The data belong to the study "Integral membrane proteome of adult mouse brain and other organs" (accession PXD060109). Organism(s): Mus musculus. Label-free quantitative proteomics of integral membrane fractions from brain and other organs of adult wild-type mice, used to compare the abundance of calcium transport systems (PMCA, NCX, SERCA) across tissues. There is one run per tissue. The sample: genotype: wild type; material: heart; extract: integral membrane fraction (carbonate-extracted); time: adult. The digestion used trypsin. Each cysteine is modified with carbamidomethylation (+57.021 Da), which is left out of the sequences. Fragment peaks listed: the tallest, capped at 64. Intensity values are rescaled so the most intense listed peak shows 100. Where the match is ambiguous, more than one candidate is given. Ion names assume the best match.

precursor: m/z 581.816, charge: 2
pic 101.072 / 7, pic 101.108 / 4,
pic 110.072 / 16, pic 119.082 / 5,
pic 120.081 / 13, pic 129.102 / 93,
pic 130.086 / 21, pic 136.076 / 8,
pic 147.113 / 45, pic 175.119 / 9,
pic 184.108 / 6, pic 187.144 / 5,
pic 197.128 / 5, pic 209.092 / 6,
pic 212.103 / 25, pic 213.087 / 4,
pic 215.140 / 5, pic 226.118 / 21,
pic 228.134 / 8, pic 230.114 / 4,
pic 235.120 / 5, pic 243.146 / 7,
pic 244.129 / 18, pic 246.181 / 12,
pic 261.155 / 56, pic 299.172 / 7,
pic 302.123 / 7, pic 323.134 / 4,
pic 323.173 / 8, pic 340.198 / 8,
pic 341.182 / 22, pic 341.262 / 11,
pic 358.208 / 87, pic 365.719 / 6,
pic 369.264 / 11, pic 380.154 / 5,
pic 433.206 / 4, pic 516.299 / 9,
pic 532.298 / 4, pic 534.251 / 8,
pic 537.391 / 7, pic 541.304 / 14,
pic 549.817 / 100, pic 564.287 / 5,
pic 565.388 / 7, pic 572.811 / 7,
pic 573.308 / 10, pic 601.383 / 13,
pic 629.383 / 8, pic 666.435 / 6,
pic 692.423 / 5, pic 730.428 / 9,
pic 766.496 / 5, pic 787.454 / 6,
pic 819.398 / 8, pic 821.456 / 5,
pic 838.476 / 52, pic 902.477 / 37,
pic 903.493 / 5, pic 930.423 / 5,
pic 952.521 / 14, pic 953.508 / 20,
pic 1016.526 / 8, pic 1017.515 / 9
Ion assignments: prec-CH4SO++ (549.817), y1-H2O+ (129.102), y2+ (261.155), b8-CH4SO+ (838.476), y1+ (147.113), b8+ (902.477), y1-NH3+ (130.086), y2-NH3+ (244.129), b9-CH4SO+ (952.521), a5+ (601.383), b3+ (369.264), a3+ (341.262), prec-NH3++ (573.308), b4+ (516.299), b6+ (730.428), y5+ (534.251), b9+ (1016.526), b5+ (629.383), prec-H2O++ (572.811), b5-CH4SO+ (565.388), y2-H2O+ (243.146), b6++ (365.719), b7+ (787.454), b6-CH4SO+ (666.435), y4+ (433.206), Imm-K (101.108)
First choice: RVIM(ox)ITGDNK (high, 99%)
Mods: oxidation on M4
Formula: C48H87N15O16S
Calculated monoisotopic mass: 1161.6176 Da
Intensity explained: 59%
Cleavage: one end was not made by the enzyme
Order not fixed by the main ion series: R1-I3